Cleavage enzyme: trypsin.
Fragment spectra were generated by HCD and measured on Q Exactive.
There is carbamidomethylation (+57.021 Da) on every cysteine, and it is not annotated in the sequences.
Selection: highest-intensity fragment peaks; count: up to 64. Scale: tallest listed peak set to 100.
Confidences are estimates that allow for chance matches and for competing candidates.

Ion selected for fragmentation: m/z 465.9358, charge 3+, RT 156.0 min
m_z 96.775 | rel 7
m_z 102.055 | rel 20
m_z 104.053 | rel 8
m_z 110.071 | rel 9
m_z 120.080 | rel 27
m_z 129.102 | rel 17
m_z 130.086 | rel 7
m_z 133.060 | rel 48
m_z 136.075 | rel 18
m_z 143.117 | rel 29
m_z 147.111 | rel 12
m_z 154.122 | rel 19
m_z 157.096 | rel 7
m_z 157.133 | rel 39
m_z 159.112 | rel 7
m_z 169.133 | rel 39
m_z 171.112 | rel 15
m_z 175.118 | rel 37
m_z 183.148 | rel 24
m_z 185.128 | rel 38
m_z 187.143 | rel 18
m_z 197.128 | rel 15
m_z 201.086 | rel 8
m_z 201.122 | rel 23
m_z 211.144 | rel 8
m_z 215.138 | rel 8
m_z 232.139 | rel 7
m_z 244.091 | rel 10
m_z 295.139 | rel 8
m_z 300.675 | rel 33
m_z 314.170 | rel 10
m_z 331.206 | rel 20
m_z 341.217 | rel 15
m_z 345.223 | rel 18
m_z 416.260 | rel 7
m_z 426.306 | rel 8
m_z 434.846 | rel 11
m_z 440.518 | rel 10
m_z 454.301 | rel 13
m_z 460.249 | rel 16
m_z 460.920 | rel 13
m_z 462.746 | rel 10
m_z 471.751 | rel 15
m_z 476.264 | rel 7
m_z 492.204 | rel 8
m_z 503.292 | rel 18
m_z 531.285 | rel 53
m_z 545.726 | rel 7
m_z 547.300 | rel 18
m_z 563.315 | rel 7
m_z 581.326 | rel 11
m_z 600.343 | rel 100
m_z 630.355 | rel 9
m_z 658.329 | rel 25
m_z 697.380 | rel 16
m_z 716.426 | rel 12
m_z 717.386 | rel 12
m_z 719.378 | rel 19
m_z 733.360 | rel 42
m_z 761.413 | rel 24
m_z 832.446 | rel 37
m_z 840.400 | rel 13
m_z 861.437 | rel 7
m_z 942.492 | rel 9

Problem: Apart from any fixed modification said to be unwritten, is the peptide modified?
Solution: Nope.

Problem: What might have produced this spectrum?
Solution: LAVGINEVPSGLAR
ID confidence: almost certain, 99%
Other contenders: n/a

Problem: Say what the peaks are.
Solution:
102.055	Imm-E
157.133	a2
175.118	y1
185.128	b2
300.675	y6^2+
341.217	b4
416.260	y4
426.306	a5
454.301	b5
462.746	y9-H2O^2+
471.751	y9^2+
503.292	y5
600.343	y6
697.380	b7
942.492	y9